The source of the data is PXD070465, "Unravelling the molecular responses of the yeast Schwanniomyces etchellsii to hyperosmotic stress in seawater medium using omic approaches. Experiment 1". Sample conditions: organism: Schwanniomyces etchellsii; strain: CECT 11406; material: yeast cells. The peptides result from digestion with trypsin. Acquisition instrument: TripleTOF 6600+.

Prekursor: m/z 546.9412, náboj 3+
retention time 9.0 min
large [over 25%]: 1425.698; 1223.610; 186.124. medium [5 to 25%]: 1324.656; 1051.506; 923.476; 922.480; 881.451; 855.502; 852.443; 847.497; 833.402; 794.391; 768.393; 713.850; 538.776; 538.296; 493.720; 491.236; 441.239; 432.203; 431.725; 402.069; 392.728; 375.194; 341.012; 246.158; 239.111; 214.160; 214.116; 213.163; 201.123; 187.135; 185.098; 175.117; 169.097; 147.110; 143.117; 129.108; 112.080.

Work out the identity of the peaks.
175.117 y1 +R, 246.158 y2 +A, 375.194 y3 +E, 922.480 y8, 1051.506 y9 +E, 1223.610 y11 +TA, 1324.656 y12 +T, 1425.698 y13 +T, 214.116 b2 +NV, 186.124 a2, 201.123 internal-VT

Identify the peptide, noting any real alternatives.
1. NVTTTAESQGKFEAR (firm)

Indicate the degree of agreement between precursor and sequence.
From the calculated m/z, 546.9409, an error of +0.5 ppm follows.

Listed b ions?
b2.

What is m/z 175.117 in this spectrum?
The peak at m/z 175.117 is the ion y1, which here means the last residue (R), charge 1+.